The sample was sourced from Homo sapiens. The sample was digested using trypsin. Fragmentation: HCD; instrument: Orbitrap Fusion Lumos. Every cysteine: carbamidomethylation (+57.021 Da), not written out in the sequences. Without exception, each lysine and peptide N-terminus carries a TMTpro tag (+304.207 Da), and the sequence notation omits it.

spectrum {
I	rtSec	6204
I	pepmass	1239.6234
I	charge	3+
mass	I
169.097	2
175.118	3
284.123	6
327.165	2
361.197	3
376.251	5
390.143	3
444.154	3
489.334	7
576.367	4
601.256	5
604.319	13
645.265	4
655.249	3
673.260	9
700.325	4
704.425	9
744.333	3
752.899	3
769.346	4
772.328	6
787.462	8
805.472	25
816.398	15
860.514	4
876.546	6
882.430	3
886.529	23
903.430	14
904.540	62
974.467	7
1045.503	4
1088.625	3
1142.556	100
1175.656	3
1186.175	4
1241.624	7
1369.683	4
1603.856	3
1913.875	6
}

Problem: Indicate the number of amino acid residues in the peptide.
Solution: Number of residues: 35.

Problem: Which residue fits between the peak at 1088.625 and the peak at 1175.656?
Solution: The two peaks differ by 87.031; this matches serine (S), residue mass 87.032.

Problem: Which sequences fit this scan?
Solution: ALSQTVPSSGTNGVSLPADCTGAVPAASPDTAAWR
Confidence in the match: very strong

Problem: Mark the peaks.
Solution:
175.118  y1
361.197  y2
604.319  y5
816.398  y7
903.430  y8
974.467  y9
1045.503  y10
1142.556  y11
1241.624  y12
1369.683  y14
1913.875  y19
376.251  b1
489.334  b2
576.367  b3
704.425  b4
805.472  b5
904.540  b6
1088.625  b8
1175.656  b9
1603.856  b14
787.462  b5-H2O
886.529  b6-H2O
876.546  a6
169.097  int PA
284.123  int PAD
327.165  int PAAS
390.143  int CTGA
444.154  int PADC

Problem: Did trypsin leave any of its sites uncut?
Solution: Zero missed sites.

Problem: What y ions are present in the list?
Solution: y1, y2, y5, y7, y8, y9, y10, y11, y12, y14 and y19.

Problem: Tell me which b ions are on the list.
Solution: b1, b2, b3, b4, b5, b6, b8, b9 and b14.